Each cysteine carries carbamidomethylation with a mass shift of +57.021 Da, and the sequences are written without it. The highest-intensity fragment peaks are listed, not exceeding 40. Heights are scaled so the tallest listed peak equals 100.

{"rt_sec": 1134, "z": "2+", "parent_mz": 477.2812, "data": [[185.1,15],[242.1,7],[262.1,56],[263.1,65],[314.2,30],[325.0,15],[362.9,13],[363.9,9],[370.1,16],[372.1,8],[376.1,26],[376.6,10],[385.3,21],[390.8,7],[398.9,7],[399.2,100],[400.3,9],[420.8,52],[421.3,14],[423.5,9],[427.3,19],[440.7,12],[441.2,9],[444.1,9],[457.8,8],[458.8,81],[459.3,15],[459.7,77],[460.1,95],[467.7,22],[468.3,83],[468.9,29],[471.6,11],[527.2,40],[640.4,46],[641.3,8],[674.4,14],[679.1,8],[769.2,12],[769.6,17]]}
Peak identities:
* 399.2 = y(3)
* 468.3 = precursor-H2O²⁺
* 262.1 = y(2)
* 420.8 = y(7)²⁺
* 640.4 = y(5)
* 527.2 = y(4)
* 314.2 = b(3)
* 385.3 = y(6)²⁺
* 427.3 = b(4)
* 769.6 = y(6)
* 185.1 = b(2)
* 674.4 = b(6)-H2O
* 400.3 = y(3) iso1
* 641.3 = y(5) iso1
Match: LAEIKHSR (0.99)
Modified residues: none
Calculated mass: 952.5454 Da
Backbone bonds with an ion: 6 of 7
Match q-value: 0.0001
Observed mass: 952.548 Da

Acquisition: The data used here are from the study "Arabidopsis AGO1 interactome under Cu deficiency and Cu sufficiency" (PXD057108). In terms of species, the sample is from Arabidopsis thaliana. Sample details: strain: Col-0; material: seedlings; time: 12 days growth; extract: Strep-Tactin affinity purification of TST-AGO1 complexes. The protease here was trypsin. Spectra were acquired by CID fragmentation; the instrument was Orbitrap Fusion. MS2 resolution: low (0.5 m/z tolerance).